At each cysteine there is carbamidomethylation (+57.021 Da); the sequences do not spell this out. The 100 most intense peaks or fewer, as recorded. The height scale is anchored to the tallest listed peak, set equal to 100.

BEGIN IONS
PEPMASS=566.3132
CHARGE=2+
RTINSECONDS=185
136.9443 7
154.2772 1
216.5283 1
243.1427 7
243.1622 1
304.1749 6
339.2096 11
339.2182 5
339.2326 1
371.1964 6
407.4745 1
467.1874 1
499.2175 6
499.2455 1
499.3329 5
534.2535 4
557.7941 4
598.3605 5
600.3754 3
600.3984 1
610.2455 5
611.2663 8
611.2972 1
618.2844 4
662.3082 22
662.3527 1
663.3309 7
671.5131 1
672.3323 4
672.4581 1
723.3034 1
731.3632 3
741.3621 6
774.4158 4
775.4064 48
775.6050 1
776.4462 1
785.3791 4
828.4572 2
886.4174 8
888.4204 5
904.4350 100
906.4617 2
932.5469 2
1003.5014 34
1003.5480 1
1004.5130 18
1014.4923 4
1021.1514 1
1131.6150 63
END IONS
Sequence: KVELQEETR - 99%
Modifications: none; Molecular formula: C47H82N14O18; Precursor error: +16.5 ppm; Share of listed intensity explained: 59%; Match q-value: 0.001; Source protein: Regulator of G-protein signaling 22 (Rgs22, G3UYX5); Species: Mus musculus; Observed mass: 1130.612 Da; Order not shown by the fragments: E6-R9
Fragment annotation: 339.2096 b3-H2O, 534.2535 y4, 557.7941 precursor-NH3²⁺, 598.3605 b5, 662.3082 y5, 775.4064 y6, 886.4174 y7-H2O, 904.4350 y7, 1003.5014 y8, 1004.5130 y8+i

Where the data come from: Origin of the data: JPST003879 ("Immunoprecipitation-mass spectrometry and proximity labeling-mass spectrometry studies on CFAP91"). Sample: Mus musculus. The study asks which proteins interact with or lie close to the radial spoke 3 protein CFAP91 in mouse testis and sperm. Testis lysates from wild-type mice and from Cfap91 knockout mice rescued with a CFAP91-BioID2-3xFLAG transgene were immunoprecipitated with anti-FLAG. Sperm from the same genotypes were biotin-labelled and streptavidin pull-downs were analysed by LC-MS/MS. Recorded for this sample: method: nanoLC-MS/MS, timsTOF Pro. Enzyme used for proteolysis: trypsin.